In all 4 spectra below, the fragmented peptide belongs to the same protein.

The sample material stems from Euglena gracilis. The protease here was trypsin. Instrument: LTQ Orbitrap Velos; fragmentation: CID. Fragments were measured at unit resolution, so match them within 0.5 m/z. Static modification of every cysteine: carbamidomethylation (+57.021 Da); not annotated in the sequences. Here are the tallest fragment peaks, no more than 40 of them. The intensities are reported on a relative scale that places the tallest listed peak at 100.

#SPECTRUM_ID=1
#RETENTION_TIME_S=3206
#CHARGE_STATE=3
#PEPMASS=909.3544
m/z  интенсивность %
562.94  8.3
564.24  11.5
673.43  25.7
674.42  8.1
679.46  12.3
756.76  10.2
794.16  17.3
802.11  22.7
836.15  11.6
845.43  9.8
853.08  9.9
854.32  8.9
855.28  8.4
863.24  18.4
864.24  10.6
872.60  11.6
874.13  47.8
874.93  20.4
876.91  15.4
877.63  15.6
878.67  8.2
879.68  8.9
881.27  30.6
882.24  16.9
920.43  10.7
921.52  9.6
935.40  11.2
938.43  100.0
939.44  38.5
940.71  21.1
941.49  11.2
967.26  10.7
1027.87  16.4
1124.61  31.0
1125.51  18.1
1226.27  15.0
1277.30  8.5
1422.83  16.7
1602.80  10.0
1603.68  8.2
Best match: HSWYVDM(ox)STGDCFWGSDDCQTR - 98%
Ion assignments: y4 at 564.24; b5 at 673.43; b5 isotope at 674.42; y5 at 679.46; y6 at 794.16; b13 2+ at 802.11; y14 2+ at 853.08; y7 at 881.27; y7 isotope at 882.24; y8-H2O at 920.43; b7 at 935.40; y8 at 938.43; y8 isotope at 939.44; b16 2+ at 967.26; y9 at 1124.61; y9 isotope at 1125.51; b20 2+ at 1226.27; b13 at 1602.80

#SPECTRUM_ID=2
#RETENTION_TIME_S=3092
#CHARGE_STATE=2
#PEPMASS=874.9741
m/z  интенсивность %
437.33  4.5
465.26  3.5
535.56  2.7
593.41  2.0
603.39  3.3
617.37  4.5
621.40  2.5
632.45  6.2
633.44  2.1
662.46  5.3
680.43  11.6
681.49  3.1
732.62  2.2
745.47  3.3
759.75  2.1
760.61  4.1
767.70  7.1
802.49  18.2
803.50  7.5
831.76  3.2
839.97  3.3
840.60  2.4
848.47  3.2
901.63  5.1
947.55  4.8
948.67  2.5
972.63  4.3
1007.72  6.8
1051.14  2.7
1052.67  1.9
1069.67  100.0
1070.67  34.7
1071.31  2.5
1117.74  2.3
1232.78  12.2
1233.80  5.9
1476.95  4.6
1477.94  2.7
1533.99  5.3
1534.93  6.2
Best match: SKGPFYPAVGITGLEGR - 99%
Ion assignments: y11 2+ at 535.56; y6 at 632.45; y6 isotope at 633.44; b6-H2O at 662.46; b6 at 680.43; b6 isotope at 681.49; y7 at 745.47; y15 2+ at 767.70; y8 at 802.49; y8 isotope at 803.50; y16 2+ at 831.76; b8 at 848.47; y9 at 901.63; b9 at 947.55; b9 isotope at 948.67; y10 at 972.63; y11-NH3 at 1052.67; y11 at 1069.67; y11 isotope at 1070.67; b11 at 1117.74; y12 at 1232.78; y12 isotope at 1233.80; y14 at 1476.95; y14 isotope at 1477.94; y15 at 1533.99; y15 isotope at 1534.93

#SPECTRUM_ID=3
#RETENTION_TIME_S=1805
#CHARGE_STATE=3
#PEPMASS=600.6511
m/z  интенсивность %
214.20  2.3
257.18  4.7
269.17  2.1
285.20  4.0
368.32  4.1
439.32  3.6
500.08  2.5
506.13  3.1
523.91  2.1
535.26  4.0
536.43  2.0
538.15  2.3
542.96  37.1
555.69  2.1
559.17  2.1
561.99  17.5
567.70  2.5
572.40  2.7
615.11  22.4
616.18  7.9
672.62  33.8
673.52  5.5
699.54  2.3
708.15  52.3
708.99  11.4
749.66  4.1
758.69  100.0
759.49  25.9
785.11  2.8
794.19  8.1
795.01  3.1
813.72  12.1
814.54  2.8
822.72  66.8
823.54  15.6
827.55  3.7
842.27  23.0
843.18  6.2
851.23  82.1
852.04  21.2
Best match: VGGATADCPLNKPIGTTK - 99%
Ion assignments: b3 at 214.20; b4 at 285.20; b6-H2O at 439.32; y17-H2O 3+ or y17-NH3 3+ at 561.99; b7 at 572.40; y11 2+ at 615.11; y12 2+ at 672.62; y13 2+ at 708.15; y14 2+ at 758.69; y15 2+ at 794.19; y16-H2O 2+ at 813.72; y16 2+ at 822.72; b17 2+ at 827.55; y17-H2O 2+ or y17-NH3 2+ at 842.27; y17 2+ at 851.23

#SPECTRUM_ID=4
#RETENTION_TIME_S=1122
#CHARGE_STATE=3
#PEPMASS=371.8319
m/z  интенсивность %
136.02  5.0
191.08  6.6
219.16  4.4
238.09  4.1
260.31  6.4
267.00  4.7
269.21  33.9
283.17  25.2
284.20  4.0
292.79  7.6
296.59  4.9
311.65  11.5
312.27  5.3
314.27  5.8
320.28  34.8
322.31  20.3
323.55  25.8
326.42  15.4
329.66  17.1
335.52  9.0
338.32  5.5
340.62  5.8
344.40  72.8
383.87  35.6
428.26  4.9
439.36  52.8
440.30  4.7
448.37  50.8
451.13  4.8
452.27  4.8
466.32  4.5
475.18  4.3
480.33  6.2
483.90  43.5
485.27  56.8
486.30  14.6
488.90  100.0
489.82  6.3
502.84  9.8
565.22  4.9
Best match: M(ox)AEGSHYFR - 99%
Ion assignments: Imm-Y at 136.02; a2 at 191.08; b2 at 219.16; y4 2+ at 311.65; a3 at 320.28; y2 at 322.31; y6 2+ at 383.87; y7 2+ at 448.37; y8 2+ at 483.90; y3 at 485.27; y3 isotope at 486.30

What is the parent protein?
SPRY domain-containing SOCS box protein (S5RAK9).

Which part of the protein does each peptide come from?
MAEGSHYFR (55-63), VGGATADCPLNKPIGTTK (73-90), HSWYVDMSTGDCFWGSDDCQTR (91-112), SKGPFYPAVGITGLEGR (168-184).

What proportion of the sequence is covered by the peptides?
The peptides include 66 of the 206 residues of the protein (32%).